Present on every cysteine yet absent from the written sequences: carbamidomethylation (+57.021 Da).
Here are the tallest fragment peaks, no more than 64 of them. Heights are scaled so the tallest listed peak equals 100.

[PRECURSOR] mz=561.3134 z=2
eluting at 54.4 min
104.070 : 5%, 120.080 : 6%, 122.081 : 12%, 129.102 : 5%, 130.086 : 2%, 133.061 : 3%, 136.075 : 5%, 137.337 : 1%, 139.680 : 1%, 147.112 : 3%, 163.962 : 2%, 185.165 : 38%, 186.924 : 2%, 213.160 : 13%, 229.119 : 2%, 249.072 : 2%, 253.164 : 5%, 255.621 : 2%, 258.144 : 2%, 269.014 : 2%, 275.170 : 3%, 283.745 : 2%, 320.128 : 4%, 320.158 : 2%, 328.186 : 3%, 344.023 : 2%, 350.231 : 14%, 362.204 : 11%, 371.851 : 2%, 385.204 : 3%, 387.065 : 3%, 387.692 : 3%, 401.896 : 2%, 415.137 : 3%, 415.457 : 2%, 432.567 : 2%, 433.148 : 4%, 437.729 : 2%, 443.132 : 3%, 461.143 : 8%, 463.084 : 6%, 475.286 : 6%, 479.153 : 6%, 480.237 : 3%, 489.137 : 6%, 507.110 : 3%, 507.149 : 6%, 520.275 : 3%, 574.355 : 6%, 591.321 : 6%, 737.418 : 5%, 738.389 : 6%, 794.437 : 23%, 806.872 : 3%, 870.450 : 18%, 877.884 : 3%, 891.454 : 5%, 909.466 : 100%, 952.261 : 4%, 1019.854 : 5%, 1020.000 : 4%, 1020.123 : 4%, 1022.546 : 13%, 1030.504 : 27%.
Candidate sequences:
1. VLDGYVISQK | very high, 99%
Chemical formula: C51H84N12O16; Cleavages seen: 9 of 9; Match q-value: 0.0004; Protein match: Centrosomal protein of 97 kDa (CEP97, Q8IW35); Neutral mass: 1120.612 Da
Peak labels: y1 (147.112), y2 (275.170), y3 (362.204), y4 (475.286), y5 (574.355), y6 (737.418), y7 (794.437), y8 (909.466), y9 (1022.546), b2 (213.160), b3 (328.186), b4 (385.204), y1-H2O (129.102), y1-NH3 (130.086), y2-NH3 (258.144), y8-H2O (891.454), a2 (185.165), internal-LD (229.119), internal-GYV (320.158), imm. Y (136.075)

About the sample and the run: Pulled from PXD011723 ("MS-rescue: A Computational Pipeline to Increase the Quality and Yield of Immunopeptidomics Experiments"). Sample from Homo sapiens. Conditions of this sample: strain: Jurkat; material: cells; health: T-cell acute lymphoblastic leukemia; treatment: lysis with sodium deoxycholate; dose: 0.25% (w/v); extract: HLA class I immunoprecipitation (W6/32); fraction: pooled odd fractions. Sample preparation did not include digestion with a protease. Analysis was carried out on Orbitrap Fusion Lumos.